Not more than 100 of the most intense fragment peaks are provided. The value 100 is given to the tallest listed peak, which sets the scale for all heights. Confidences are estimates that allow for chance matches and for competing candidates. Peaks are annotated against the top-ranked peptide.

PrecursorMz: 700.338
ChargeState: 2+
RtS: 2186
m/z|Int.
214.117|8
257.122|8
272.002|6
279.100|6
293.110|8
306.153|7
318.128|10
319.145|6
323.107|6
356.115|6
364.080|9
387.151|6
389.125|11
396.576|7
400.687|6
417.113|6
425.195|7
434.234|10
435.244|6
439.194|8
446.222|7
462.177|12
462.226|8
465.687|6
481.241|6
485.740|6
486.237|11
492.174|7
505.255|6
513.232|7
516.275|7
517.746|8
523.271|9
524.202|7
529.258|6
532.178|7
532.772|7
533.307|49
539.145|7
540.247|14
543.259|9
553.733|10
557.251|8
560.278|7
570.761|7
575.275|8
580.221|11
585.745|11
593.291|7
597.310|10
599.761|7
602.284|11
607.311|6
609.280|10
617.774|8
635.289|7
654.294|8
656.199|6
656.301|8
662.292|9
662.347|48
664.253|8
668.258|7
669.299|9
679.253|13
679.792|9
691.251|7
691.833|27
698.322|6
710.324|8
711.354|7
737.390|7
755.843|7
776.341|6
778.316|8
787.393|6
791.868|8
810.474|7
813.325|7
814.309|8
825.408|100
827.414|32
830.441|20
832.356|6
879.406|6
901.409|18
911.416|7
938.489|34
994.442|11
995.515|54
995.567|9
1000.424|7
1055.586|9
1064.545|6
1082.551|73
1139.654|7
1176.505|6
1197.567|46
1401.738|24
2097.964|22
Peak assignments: b3 = 318.128 | b4-18 = 387.151 | y4 = 434.234 | b5 = 462.177 | y5-17 = 516.275 | y10-18^2 = 532.772 | y5 = 533.307 | b6-18 = 557.251 | b6 = 575.275 | y6 = 662.347 | precursor-17^2 = 691.833 | y7 = 825.408 | y8 = 938.489 | y9 = 995.515 | y10-18 = 1064.545 | y10 = 1082.551 | y11 = 1197.567
Peptide: TTDSGLYEVTTGR, very high, 99%
Modifications: none | Chemical formula: C58H94N16O24 | Explained intensity: 41% | Cleavages seen: 8 of 12 | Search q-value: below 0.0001 | Order not shown by the fragments: T10-R13

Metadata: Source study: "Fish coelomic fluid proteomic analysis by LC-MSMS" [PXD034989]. The proteins had been digested by trypsin. Measurements were performed with timsTOF Pro as the instrument.